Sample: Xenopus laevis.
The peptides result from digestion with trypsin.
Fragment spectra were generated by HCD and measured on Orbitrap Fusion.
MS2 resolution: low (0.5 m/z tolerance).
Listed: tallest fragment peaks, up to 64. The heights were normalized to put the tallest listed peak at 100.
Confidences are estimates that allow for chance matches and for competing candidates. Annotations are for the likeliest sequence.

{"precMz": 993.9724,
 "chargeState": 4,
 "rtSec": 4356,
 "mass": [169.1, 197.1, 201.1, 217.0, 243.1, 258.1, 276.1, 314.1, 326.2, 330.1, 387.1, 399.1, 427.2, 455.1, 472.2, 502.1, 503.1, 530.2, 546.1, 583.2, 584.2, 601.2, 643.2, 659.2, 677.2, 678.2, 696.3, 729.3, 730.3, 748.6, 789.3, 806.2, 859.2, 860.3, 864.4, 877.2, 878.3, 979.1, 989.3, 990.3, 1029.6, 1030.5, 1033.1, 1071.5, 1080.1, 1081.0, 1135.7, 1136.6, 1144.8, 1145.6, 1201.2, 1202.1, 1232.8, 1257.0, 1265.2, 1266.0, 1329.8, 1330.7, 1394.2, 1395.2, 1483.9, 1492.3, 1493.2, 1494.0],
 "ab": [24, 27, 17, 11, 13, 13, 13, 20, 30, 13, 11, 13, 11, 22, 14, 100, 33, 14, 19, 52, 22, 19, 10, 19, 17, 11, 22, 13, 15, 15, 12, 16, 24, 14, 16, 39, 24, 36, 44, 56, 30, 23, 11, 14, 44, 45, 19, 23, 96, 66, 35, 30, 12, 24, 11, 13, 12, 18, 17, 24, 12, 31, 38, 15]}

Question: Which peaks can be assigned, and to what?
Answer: 201.1 is b2, 258.1 is y2-H2O, 276.1 is y2, 387.1 is y3-H2O, 502.1 is y4, 503.1 is y4 isotope, 546.1 is b5-H2O, 601.2 is y5, 659.2 is b6-H2O, 677.2 is b6, 729.3 is y6, 806.2 is b7, 859.2 is b8-H2O, 860.3 is b8-H2O isotope, 877.2 is b8, 878.3 is b8 isotope, 979.1 is y17++, 989.3 is prec-H2O++++, 990.3 is b9, 1029.6 is y18++, 1033.1 is y27+++, 1080.1 is y19++, 1144.8 is y20++, 1201.2 is y21++, 1265.2 is y22++, 1329.8 is y23++, 1394.2 is y24++, 1492.3 is y26++

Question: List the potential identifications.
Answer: EAFSEIEAIPVEEQIETTETTEATEEEHAKVPEEK
Match confidence: 99%

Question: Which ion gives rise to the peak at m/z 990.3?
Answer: Identity of m/z 990.3: b9 - the first 9 residues (EAFSEIEAI), charge 1+.

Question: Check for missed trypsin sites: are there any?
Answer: The missed-cleavage count is 1, with no cut after K30.